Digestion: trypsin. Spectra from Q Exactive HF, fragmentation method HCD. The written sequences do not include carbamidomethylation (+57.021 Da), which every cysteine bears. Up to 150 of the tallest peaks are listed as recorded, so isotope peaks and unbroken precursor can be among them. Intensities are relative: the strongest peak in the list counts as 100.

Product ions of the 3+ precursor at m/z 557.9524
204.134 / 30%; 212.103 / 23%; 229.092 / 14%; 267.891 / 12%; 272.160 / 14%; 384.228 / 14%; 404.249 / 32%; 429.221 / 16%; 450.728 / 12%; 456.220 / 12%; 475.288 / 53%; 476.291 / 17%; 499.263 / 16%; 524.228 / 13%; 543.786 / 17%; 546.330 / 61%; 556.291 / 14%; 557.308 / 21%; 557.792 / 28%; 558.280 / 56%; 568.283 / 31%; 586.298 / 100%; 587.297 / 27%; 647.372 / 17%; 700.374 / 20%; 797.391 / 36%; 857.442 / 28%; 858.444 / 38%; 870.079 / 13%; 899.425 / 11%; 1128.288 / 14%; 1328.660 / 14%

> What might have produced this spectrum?
RPSASSPNNNTAAK[Lactyl]GK
Match confidence: strong

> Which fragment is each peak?
mz,ion
204.134,y2
404.249,y3
475.288,y4
546.330,y5
647.372,y6
543.786,y10^2
499.263,b5
586.298,b6
797.391,b8
456.220,b9^2
857.442,y8-H2O
858.444,y8-NH3
429.221,y8-H2O^2
568.283,b6-H2O
212.103,int(PN)
229.092,int(NN)
272.160,int(AK[Lactyl])
476.291,y4+i
587.297,b6+i

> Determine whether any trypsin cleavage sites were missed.
None were missed.

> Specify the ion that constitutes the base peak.
The ion observed at m/z 586.298 is b6. It represents the first 6 residues (RPSASS), charge 1+.

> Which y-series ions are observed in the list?
y2, y3, y4, y5, y6 and y10.

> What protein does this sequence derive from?
Lysine-specific demethylase PHF2 (PHF2, O75151), residues 1054 to 1069.